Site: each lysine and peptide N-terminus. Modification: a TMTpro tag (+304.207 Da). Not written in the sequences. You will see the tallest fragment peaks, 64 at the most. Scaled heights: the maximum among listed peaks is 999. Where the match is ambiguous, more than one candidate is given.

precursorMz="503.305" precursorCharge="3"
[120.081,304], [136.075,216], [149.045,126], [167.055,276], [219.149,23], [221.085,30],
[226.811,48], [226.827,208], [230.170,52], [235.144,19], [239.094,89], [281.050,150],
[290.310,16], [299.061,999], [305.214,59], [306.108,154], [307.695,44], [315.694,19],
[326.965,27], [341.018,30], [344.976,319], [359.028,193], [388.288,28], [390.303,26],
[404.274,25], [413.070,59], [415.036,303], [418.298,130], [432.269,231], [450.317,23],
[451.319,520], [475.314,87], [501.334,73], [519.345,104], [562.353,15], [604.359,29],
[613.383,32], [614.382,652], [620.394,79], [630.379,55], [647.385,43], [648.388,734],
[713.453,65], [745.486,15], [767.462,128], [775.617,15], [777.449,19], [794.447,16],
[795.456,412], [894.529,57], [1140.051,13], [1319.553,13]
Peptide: LTEFVYK 99%
Modifications: only the fixed ones; Matched intensity: 50%; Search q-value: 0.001
Peak annotations:
648.39: b3
614.38: y2
451.32: y1
795.46: b4
120.08: F immonium
136.08: Y immonium
418.30: b1
767.46: a4
519.35: b2
620.39: a3
501.33: b2-H2O
713.45: y3
305.21: tag ion
894.53: b5
630.38: b3-H2O
307.70: y2²⁺
390.30: a1
777.45: b4-H2O

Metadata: The digesting enzyme was trypsin. Spectra were acquired on Orbitrap Fusion Lumos.